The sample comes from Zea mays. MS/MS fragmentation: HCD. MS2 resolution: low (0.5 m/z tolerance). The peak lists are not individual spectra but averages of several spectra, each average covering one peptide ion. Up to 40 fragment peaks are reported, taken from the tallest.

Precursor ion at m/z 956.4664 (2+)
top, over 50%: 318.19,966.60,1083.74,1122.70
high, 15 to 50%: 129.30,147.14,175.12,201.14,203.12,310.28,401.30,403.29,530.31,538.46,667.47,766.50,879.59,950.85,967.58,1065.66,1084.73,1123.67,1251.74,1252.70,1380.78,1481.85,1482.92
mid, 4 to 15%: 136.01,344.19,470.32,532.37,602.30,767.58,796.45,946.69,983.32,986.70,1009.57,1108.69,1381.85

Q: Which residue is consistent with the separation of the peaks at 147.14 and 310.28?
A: For a gap of 163.14, the match is tyrosine (Y), with residue mass 163.06.

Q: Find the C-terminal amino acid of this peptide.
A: It is lysine (K).

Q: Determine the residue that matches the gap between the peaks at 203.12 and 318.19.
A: The spacing comes out at 115.07. That corresponds to aspartate (D), residue mass 115.03.

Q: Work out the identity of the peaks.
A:
147.14 → y(1) +K
310.28 → y(2) +Y
538.46 → y(4) +DL
667.47 → y(5) +E
766.50 → y(6) +V
879.59 → y(7) +L
966.60 → y(8) +S
1065.66 → y(9) +V
1122.70 → y(10) +G
1251.74 → y(11) +E
1380.78 → y(12) +E
1481.85 → y(13) +T
203.12 → b(2) +MA
318.19 → b(3) +D
532.37 → b(5) +IT
175.12 → a(2)
403.29 → a(4)
767.58 → y(6) isotope
967.58 → y(8) isotope
1123.67 → y(10) isotope
1252.70 → y(11) isotope
1381.85 → y(12) isotope
1482.92 → y(13) isotope

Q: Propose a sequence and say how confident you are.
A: MADITEEGVSLVEDLYK [confident, 99%]

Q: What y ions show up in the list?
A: y1, y2, y4, y5, y6, y7, y8, y9, y10, y11, y12 and y13.

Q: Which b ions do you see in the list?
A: b2, b3 and b5.

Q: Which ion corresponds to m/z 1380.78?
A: m/z: 1380.78 | Ion: y(12) | Description: the last 12 residues (EEGVSLVEDLYK), charge 1+